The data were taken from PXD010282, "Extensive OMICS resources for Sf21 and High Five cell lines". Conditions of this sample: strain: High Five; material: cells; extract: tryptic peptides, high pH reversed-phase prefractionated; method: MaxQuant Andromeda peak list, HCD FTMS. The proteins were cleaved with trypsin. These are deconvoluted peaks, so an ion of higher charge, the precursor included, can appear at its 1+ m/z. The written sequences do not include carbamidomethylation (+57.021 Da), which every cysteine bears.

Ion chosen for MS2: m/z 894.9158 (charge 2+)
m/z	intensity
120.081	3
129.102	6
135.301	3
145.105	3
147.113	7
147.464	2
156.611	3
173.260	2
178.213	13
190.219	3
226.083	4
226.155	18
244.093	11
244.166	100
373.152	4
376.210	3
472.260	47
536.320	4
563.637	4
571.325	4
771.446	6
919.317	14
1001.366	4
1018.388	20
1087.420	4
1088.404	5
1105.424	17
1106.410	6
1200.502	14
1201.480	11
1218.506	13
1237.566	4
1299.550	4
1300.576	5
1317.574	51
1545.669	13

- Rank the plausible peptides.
  ENFCCAHVSLVPMPK
Est. probability: 99%

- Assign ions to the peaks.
  y2 = 244.166, b11 = 1317.574, y4 = 472.260, b8 = 1018.388, y2-H2O = 226.155, b9 = 1105.424, b7 = 919.317, b10-H2O = 1200.502, b10 = 1218.506, b13 = 1545.669, b2 = 244.093, b10-NH3 = 1201.480, y1 = 147.113, y1-H2O = 129.102, y7 = 771.446, b9-NH3 = 1088.404, b2-H2O = 226.083, b9-H2O = 1087.420, b8-NH3 = 1001.366, b3-H2O = 373.152, y5 = 571.325, F immonium = 120.081

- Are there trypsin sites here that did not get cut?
  There are none.

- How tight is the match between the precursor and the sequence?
  The theoretical m/z is 894.9151, which gives an error of +0.7 ppm.

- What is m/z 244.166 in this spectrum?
  The peak at m/z 244.166 is assigned to y2, which represents the last 2 residues (PK), charge 1+.